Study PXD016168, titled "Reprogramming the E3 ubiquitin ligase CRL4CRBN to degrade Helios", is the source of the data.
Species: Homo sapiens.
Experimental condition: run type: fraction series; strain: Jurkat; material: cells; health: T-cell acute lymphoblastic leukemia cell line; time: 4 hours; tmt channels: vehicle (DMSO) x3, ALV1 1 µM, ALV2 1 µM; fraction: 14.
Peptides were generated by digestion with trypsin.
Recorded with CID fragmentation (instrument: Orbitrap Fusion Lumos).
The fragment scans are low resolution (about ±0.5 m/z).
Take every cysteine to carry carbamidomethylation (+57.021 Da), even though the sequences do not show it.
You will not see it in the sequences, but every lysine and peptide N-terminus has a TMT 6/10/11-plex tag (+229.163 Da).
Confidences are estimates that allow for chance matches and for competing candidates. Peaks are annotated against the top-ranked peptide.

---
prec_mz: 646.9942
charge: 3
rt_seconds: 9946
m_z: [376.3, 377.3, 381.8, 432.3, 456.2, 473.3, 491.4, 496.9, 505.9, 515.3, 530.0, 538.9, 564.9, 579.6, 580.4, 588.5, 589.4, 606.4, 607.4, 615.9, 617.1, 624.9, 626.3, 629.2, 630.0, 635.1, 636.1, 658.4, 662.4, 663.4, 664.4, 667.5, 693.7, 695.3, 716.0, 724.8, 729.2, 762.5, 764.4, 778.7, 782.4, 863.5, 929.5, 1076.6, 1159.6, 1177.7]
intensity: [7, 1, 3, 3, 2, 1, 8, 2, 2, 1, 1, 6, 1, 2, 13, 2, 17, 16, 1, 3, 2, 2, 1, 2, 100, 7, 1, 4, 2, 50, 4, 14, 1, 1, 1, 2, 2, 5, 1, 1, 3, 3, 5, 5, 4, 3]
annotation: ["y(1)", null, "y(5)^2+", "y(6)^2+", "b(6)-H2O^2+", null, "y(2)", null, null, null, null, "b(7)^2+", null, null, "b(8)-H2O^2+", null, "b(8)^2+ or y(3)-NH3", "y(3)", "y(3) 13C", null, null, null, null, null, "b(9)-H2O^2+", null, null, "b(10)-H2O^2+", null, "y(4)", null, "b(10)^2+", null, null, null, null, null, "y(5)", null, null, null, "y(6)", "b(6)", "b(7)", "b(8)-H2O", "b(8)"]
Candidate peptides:
1. FCGTSFFTVGDDK: 0.99
Molecular formula: C82[13C]8H133N17[15N]2O26S
Calculated monoisotopic mass: 1937.9599 Da
Intensity explained: 84%
Backbone bonds with an ion: 7 of 12
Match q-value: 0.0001
Protein match: DDB1- and CUL4-associated factor 13 (DCAF13, Q9NV06)
Location: 119-131